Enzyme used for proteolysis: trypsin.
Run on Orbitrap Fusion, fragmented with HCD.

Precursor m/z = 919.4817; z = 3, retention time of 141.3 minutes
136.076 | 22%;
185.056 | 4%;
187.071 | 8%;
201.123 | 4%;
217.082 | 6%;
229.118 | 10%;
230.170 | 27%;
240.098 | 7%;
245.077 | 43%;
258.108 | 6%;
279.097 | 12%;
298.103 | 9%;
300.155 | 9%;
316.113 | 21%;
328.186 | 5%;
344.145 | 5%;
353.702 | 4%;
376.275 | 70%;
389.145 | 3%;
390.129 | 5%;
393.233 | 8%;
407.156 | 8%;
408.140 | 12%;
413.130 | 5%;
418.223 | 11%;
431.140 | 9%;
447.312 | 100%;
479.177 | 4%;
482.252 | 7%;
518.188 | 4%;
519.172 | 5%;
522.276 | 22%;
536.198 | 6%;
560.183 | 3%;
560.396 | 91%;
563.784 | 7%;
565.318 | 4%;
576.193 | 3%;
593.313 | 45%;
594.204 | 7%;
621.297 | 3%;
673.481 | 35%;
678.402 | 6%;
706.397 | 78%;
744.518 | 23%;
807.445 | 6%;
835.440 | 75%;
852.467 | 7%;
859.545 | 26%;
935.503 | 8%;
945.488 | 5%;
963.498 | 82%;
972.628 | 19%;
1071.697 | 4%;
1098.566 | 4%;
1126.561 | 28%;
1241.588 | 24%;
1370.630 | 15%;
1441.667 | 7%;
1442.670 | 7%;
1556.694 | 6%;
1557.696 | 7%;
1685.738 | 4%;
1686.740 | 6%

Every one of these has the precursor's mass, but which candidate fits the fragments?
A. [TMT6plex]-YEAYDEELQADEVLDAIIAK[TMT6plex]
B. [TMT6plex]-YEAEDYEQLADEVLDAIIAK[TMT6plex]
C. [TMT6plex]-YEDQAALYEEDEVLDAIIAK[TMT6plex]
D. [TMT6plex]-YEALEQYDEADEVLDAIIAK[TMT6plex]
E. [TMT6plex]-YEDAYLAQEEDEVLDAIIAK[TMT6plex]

D

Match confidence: 99%
Matched peaks:
mz,ion
447.312,y2
560.396,y3
963.498,b6
706.397,b4
835.440,b5
376.275,y1
593.313,b3
245.077,int. DE
673.481,y4
1126.561,b7
230.170,tag ion
859.545,y6
1241.588,b8
744.518,y5
136.076,immonium Y
522.276,b2
316.113,int. DEA
972.628,y7
1370.630,b9
408.140,int. YDE
279.097,int. YD
229.118,int. EV
300.155,int. LDA
431.140,int. DEAD
298.103,int. DEA-H2O
407.156,int. QYD
935.503,a6
187.071,int. AD
393.233,b1
1442.670,b10 13C
240.098,int. EQ-H2O
1441.667,b10
1557.696,b11 13C
217.082,int. DE-CO
258.108,int. EQ
536.198,int. EQYD
678.402,a4
1686.740,b12 13C
807.445,a5
1556.694,b11
344.145,int. DEV
945.488,b6-H2O
390.129,int. YDE-H2O
328.186,int. VLD
1098.566,a7
1685.738,b12
565.318,a3
1071.697,y8
479.177,int. YDEA
201.123,int. EV-CO